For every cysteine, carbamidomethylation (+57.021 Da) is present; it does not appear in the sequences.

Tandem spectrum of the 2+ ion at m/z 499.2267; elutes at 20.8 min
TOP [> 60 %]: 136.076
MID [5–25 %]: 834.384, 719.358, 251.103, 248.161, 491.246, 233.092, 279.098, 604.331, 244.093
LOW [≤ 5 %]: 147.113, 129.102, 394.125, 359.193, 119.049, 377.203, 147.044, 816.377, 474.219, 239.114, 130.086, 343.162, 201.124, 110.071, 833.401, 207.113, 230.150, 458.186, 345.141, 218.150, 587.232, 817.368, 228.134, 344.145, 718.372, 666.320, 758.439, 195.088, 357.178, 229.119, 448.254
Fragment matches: 147.113 y1 +K; 248.161 y2 +T; 377.203 y3 +E; 491.246 y4 +N; 604.331 y5 +I; 719.358 y6 +N[Deamidated]; 834.384 y7 +D; 279.098 b2 +YD; 394.125 b3 +N[Deamidated]; 129.102 y1-H2O; 130.086 y1-NH3; 230.150 y2-H2O; 359.193 y3-H2O; 474.219 y4-NH3; 816.377 y7-H2O; 251.103 a2; 201.124 int. N[Deamidated]I-CO; 228.134 int. IN; 229.119 int. N[Deamidated]I; 244.093 int. NE; 343.162 int. N[Deamidated]IN; 344.145 int. DN[Deamidated]I; 345.141 int. NET; 357.178 int. INE; 458.186 int. DN[Deamidated]IN; 136.076 immonium Y
Best hit: YDN[Deamidated]INETK - almost certain, 99%
Modified residues: deamidation on N3 | Formula: C42H64N10O18 | Mass error: -1.2 ppm | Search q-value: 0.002 | Protein: Serine-repeat antigen protein 6 (SERA6, Q9TY96) | Protein's organism: Plasmodium falciparum | Neutral mass: 996.439 Da

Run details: The sample derives from Plasmodium falciparum 3D7. Digestion enzyme: trypsin. The mass spectrometer used was Orbitrap Fusion Lumos, with HCD as the fragmentation method.